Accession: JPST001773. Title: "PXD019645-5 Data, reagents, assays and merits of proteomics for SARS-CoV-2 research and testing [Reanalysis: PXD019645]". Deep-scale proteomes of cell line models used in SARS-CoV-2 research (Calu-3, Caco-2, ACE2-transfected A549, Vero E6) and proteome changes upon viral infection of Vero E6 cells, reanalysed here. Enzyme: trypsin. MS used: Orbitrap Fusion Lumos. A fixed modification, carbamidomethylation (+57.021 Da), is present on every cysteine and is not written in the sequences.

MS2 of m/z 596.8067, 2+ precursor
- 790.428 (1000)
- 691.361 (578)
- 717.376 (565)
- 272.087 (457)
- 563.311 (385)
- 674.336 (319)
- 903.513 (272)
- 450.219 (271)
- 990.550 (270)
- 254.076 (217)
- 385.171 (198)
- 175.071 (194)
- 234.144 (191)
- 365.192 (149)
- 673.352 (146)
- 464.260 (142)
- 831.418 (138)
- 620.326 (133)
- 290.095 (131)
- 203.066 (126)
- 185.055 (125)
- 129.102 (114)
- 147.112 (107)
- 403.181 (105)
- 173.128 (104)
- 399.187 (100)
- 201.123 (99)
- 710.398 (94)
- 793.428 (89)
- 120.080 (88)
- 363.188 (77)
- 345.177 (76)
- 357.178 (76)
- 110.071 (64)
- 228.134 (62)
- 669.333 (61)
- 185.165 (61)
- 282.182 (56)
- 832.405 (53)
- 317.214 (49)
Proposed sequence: DSSLVQLSESK 99%
Elemental formula: C49H85N13O21
Precursor error: +0.5 ppm
Cleavages seen: 8 of 10
Observed mass: 1191.599 Da
Order taken from the database: D1-S2, Q6-L7
Assigned peaks:
m/z 129.102: y1-H2O
m/z 147.112: y1
m/z 173.128: internal-SL-CO
m/z 175.071: a2
m/z 185.055: b2-H2O
m/z 201.123: internal-SL
m/z 203.066: b2
m/z 228.134: internal-VQ
m/z 234.144: y2
m/z 272.087: b3-H2O
m/z 290.095: b3
m/z 345.177: y3-H2O
m/z 363.188: y3
m/z 385.171: b4-H2O
m/z 403.181: b4
m/z 450.219: y4
m/z 673.352: y6-H2O
m/z 674.336: y6-NH3
m/z 691.361: y6
m/z 790.428: y7
m/z 903.513: y8
m/z 990.550: y9